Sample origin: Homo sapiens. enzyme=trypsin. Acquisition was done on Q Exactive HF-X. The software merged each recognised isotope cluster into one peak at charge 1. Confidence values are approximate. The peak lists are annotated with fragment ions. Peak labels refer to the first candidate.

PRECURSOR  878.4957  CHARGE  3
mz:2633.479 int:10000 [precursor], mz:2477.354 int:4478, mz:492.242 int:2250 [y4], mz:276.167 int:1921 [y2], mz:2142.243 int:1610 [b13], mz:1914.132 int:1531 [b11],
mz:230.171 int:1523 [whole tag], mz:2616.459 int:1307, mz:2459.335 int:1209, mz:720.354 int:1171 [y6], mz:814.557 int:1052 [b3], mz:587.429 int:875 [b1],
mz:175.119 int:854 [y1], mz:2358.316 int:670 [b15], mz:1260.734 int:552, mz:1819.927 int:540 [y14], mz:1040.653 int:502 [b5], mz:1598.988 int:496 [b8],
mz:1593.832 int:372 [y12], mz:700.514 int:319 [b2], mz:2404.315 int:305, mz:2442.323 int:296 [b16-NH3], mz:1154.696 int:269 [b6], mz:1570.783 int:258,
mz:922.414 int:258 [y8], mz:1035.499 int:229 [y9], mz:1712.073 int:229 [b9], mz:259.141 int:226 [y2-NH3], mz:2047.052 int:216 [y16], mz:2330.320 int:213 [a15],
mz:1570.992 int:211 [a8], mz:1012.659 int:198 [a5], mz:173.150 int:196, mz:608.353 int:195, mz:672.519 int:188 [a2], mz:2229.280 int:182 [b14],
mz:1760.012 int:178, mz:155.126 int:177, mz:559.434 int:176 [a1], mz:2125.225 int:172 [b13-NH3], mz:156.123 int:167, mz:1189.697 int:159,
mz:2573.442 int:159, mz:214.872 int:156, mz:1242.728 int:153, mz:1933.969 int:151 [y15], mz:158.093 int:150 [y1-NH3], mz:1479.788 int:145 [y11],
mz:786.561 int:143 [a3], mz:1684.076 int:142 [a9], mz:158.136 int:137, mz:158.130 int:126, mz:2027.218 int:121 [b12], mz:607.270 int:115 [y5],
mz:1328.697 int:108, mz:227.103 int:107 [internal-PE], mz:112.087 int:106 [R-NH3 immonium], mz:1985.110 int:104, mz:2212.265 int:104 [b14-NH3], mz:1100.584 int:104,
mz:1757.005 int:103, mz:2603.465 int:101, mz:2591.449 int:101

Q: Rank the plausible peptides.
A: [TMT6plex]-K[TMT6plex]INPENSK[TMT6plex]LSDLDSETR (0.99)

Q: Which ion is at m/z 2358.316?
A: The ion b15 accounts for m/z 2358.316: the first 15 residues (KINPENSKLSDLDSE), charge 1+.

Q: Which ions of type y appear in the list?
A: y1, y2, y4, y5, y6, y8, y9, y11, y12, y14, y15 and y16.